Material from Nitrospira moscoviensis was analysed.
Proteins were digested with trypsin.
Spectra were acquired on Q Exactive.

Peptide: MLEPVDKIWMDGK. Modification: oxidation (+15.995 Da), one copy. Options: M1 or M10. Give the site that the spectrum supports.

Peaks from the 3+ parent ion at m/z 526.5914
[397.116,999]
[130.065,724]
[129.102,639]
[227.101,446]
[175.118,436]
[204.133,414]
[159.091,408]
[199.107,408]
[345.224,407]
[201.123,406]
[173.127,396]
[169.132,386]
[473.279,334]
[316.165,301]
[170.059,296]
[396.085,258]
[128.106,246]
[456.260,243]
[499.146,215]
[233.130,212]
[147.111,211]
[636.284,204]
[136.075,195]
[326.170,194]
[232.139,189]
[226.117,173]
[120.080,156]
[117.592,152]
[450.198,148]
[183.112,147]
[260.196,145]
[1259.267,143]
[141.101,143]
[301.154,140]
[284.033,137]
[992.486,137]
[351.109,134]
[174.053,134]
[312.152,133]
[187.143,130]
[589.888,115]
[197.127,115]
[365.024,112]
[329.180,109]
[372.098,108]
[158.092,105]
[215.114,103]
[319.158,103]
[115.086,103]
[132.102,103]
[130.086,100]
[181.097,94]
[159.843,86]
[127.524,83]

y4 at 450.198, y5 at 636.284 and y8 at 992.486: consistent with M1, not with M10. Position of the modification: M1. Written out: M[Oxidation]LEPVDKIWMDGK.

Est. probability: 99%
What each peak is: 129.102 (y1-H2O); 130.086 (y1-NH3); 147.111 (y1); 159.091 (imm. W); 197.127 (b2-CH4SO); 204.133 (y2); 233.130 (a2); 301.154 (y3-H2O); 319.158 (y3); 326.170 (b3-CH4SO); 450.198 (y4); 636.284 (y5); 992.486 (y8)